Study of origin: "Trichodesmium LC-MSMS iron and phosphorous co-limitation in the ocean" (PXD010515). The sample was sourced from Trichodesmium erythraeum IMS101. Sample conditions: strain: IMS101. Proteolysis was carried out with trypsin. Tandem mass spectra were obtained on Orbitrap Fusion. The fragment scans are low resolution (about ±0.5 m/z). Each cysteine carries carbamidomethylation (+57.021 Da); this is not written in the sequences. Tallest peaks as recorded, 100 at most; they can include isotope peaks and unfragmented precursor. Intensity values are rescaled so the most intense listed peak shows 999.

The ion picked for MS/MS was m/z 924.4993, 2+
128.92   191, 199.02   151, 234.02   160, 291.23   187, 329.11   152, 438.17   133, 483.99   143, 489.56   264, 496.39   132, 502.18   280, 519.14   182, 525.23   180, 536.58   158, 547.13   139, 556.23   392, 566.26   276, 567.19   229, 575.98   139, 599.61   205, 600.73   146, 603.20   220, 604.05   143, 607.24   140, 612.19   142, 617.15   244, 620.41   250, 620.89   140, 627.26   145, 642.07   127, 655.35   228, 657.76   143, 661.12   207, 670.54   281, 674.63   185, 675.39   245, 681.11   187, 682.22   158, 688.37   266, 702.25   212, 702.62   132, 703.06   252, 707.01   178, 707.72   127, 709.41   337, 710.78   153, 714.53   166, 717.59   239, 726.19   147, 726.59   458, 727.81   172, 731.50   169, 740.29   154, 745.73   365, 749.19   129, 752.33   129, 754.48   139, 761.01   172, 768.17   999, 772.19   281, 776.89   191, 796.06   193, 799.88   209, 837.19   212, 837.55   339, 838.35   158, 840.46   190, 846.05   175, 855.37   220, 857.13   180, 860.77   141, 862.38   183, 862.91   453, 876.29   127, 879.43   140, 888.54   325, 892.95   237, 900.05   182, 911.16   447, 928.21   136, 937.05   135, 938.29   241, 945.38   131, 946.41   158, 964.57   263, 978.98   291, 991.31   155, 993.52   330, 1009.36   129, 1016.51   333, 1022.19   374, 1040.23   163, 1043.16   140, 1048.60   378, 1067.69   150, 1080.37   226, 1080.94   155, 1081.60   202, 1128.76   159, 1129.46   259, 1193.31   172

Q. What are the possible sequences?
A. KVVTNLLAATGVDQM(ox)GSK (0.99)

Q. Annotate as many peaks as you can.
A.
837.55: y8
993.52: b10-H2O
566.26: y5
938.29: y9
655.35: b6
1080.37: y11
681.11: y6
291.23: y3
525.23: b5-NH3
234.02: y2
438.17: y4
1009.36: y10

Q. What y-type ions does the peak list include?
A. y2, y3, y4, y5, y6, y8, y9, y10 and y11.